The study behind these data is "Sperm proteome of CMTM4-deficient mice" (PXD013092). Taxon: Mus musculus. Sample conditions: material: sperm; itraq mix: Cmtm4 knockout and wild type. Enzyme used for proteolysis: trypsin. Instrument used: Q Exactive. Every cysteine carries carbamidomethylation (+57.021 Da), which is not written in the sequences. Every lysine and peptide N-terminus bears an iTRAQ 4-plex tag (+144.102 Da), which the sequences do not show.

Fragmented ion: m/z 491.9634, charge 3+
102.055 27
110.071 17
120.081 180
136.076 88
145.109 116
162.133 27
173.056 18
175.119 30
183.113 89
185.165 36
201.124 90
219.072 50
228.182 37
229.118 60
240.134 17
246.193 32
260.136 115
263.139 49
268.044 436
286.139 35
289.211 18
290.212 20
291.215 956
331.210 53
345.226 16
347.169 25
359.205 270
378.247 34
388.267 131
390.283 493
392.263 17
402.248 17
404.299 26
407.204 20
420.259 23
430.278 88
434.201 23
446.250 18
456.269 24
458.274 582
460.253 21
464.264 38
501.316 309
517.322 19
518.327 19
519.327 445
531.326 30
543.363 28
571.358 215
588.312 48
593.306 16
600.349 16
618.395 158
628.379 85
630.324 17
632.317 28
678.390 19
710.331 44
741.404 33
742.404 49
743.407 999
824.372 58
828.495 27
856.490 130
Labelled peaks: 743.407 [b_6] | 291.215 [y_1] | 458.274 [b_3] | 390.283 [y_2] | 519.327 [y_3] | 501.316 [y_3-H2O] | 359.205 [b_2] | 571.358 [b_4] | 618.395 [y_4] | 856.490 [b_7] | 145.109 [tag ion] | 260.136 [b_1] | 201.124 [internal DL-CO] | 430.278 [a_3] | 628.379 [b_5] | 229.118 [internal DL] | 331.210 [a_2] | 286.139 [internal LGD] | 543.363 [a_4] | 102.055 [imm. E] | 828.495 [y_6-H2O] | 173.056 [internal GD]
Putative peptide: DVVLGDLVEVK, 99%
Modified residues: only the fixed ones
Precursor error: -0.7 ppm
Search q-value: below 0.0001
Precursor neutral mass: 1472.868 Da
Order not fixed by the main ion series: none